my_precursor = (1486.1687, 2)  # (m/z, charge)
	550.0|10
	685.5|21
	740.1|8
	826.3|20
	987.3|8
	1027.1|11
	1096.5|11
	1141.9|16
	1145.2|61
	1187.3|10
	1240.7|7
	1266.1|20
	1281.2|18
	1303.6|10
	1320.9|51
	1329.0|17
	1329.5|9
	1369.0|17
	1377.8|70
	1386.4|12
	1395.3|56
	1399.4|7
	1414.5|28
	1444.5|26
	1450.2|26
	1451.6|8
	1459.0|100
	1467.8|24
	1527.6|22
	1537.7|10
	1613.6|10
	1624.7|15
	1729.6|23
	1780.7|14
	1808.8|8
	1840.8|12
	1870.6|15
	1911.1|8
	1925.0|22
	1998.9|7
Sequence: QQAEQQLSEAETALDALGDIEESTTMY
Estimated probability: 0.90
Calculated mass: 2970.3288 Da | Share of listed intensity explained: 28% | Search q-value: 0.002 | From protein: Prefoldin subunit beta (pfdB, Q9HSH0) | Position in protein: 31-57 | Cleavage: one end was not made by the enzyme
Annotation:
	550.0|10 unknown
	685.5|21 unknown
	740.1|8 unknown
	826.3|20 b7
	987.3|8 unknown
	1027.1|11 unknown
	1096.5|11 b10-NH3
	1141.9|16 unknown
	1145.2|61 y10
	1187.3|10 unknown
	1240.7|7 unknown
	1266.1|20 unknown
	1281.2|18 unknown
	1303.6|10 unknown
	1320.9|51 unknown
	1329.0|17 unknown
	1329.5|9 y12
	1369.0|17 unknown
	1377.8|70 unknown
	1386.4|12 unknown
	1395.3|56 unknown
	1399.4|7 unknown
	1414.5|28 b13
	1444.5|26 y13
	1450.2|26 unknown
	1451.6|8 unknown
	1459.0|100 unknown
	1467.8|24 unknown
	1527.6|22 b14
	1537.7|10 unknown
	1613.6|10 unknown
	1624.7|15 b15-H2O
	1729.6|23 y16
	1780.7|14 unknown
	1808.8|8 b17-H2O
	1840.8|12 y17-H2O
	1870.6|15 unknown
	1911.1|8 unknown
	1925.0|22 unknown
	1998.9|7 b19

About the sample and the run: Species listed for the study: Halobacterium salinarum and Homo sapiens. Cells lysed; gas vesicles removed by flotation and ultracentrifugation (GV-depleted lysate); proteins trypsin-digested, C18 spin-column cleanup; LC-MS/MS on LTQ-Orbitrap XL, SEQUEST search. The digesting enzyme was trypsin. MS2 fragmentation method: CID. The fragment scans are low resolution (about ±0.5 m/z).